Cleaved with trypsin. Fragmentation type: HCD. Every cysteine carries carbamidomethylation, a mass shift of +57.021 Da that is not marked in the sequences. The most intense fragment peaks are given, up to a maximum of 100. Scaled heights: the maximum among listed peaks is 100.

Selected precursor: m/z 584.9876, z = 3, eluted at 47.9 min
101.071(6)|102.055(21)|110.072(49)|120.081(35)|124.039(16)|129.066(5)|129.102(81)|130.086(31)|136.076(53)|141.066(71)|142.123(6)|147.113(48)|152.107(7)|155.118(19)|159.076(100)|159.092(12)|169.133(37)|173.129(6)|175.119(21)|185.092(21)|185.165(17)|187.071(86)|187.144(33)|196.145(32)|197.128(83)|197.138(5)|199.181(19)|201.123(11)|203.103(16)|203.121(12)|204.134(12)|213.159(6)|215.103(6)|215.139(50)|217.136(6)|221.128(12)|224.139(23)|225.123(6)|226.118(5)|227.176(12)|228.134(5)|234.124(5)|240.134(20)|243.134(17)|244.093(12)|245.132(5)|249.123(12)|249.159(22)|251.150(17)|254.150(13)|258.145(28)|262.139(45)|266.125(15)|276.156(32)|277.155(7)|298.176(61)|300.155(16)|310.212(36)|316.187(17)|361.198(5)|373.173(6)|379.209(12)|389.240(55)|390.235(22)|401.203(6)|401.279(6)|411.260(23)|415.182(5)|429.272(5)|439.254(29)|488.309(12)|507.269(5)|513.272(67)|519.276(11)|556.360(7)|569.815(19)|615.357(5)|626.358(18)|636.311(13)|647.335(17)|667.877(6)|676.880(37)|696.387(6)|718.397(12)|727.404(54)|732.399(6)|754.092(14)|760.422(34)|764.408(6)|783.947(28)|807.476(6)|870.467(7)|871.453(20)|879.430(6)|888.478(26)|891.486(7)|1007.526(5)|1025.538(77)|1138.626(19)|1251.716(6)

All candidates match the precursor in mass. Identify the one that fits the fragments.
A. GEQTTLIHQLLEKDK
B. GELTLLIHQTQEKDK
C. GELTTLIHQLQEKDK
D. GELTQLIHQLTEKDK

The peptide is GELTTLIHQLQEKDK (C). b and y ions matched: 6 for A, 12 for B, 19 for C and 10 for D.

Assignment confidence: confident, 99%
Peak assignments:
immonium Q: 101.071
immonium E: 102.055
immonium H: 110.072
y1-H2O: 129.102
y1-NH3: 130.086
y1: 147.113
a2: 159.076
b2: 187.071
y2: 262.139
LTT-H2O internal: 298.176
b3: 300.155
LTT internal: 316.187
EKD internal: 373.173
IHQ internal: 379.209
y3: 390.235
b4: 401.203
LTTL internal: 429.272
HQLQ internal: 507.269
y8++: 513.272
y4: 519.276
y9++: 569.815
y10++: 626.358
y5: 647.335
y11-H2O++: 667.877
y11++: 676.880
y12-H2O++: 718.397
y12++: 727.404
y6: 760.422
y13++: 783.947
y7-H2O: 870.467
y7-NH3: 871.453
y7: 888.478
y8-H2O: 1007.526
y8: 1025.538
y9: 1138.626
y10: 1251.716